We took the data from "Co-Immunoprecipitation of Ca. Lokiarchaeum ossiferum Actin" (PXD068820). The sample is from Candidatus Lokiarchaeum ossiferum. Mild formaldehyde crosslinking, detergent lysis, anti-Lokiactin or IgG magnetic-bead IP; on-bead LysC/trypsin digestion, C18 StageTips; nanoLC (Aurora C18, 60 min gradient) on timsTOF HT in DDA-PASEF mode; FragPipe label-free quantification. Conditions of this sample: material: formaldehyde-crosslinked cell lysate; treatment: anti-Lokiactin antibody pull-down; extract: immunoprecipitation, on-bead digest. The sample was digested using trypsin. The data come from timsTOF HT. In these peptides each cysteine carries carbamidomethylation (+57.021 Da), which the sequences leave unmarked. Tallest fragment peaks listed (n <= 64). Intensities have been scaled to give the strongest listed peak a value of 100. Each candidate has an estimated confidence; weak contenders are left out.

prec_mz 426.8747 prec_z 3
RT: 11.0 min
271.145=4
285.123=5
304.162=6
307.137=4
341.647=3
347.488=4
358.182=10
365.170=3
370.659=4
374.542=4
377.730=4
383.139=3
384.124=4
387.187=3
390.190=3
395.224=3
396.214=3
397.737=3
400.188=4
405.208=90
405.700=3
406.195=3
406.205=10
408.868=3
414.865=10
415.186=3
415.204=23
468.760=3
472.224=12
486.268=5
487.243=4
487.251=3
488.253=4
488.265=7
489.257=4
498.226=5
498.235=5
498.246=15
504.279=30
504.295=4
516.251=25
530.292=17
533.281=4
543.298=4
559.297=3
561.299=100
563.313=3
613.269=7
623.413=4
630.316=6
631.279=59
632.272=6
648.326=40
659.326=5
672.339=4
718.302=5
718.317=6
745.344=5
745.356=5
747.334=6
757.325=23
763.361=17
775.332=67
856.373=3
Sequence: RGSGGTDSGVTER
Confidence: 99%
Competing matches: -
Molecular formula: C48H83N19O22 | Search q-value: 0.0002 | From protein: VCP-like ATPase (NEF87_004010, A0ABY6HW16) | Protein positions: 576-588
Peak labels: y2 (304.162) | b7-H2O 2+ (307.137) | b4 (358.182) | internal GVTE (387.187) | y3 (405.208) | b5 (415.204) | y4-H2O (486.268) | y4-NH3 (487.251) | a6 (488.253) | b6-H2O (498.246) | y4 (504.279) | b6 (516.251) | y5 (561.299) | b7-H2O (613.269) | y6-H2O (630.316) | b7 (631.279) | y6 (648.326) | b8 (718.317) | y7-H2O (745.344) | a9 (747.334) | b9-H2O (757.325) | y7 (763.361) | b9 (775.332)